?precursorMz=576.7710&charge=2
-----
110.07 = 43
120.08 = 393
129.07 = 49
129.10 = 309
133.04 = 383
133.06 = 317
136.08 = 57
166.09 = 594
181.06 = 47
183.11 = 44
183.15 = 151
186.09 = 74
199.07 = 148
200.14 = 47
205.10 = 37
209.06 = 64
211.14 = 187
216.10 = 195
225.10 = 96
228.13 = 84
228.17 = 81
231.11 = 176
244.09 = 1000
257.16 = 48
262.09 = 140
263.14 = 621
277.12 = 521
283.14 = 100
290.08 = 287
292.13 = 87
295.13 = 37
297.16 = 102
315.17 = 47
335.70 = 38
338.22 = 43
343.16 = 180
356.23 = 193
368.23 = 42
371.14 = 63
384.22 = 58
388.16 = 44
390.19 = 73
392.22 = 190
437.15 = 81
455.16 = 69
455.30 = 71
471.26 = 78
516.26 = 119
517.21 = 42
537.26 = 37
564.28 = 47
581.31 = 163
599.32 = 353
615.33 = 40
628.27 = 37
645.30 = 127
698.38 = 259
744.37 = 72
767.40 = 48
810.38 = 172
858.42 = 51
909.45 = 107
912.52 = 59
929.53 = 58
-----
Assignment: DQVKQVC[+57.0215]EF
Match probability: 0.99
Elemental formula: C49H77N13O17S
Theoretical neutral mass: 1151.5281 Da
Bond coverage: 7 of 8
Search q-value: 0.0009
From protein: V-type proton ATPase subunit (vha-16, Q95YD5)
Precursor neutral mass: 1151.527 Da
Order not shown by the fragments: D1-Q2
Marked peaks:
- 120.08: immonium F
- 133.04: immonium C(cam)
- 166.09: y1
- 200.14: int QV-CO
- 216.10: a2
- 228.13: int QV
- 228.17: int VK
- 244.09: b2
- 257.16: int KQ
- 262.09: int C[+57.0215]E-CO
- 277.12: y2-H2O
- 290.08: int C[+57.0215]E
- 295.13: y2
- 315.17: a3
- 343.16: b3
- 356.23: int QVK
- 388.16: int QVC[+57.0215]
- 437.15: y3-H2O
- 455.16: y3
- 455.30: int VKQV
- 471.26: b4
- 516.26: int KQVC[+57.0215]
- 517.21: int QVC[+57.0215]E
- 581.31: b5-H2O
- 599.32: b5
- 698.38: b6
- 810.38: y6
- 858.42: b7
- 909.45: y7

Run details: In terms of species, the sample is from Caenorhabditis elegans. The sample: strain: syp-4::ha(ie29); gfp::cosa-1(meIs8); genotype: HA-tagged SYP-4, GFP-tagged COSA-1; material: meiotic nuclei from germline; time: young adult (48 hours after L1); medium: peptone-enriched nematode growth medium with E. coli OP50; treatment: bait: anti-HA antibody (SYP-4::HA); extract: anti-HA immunoprecipitation, in-gel digestion. The sample was digested using chymotrypsin.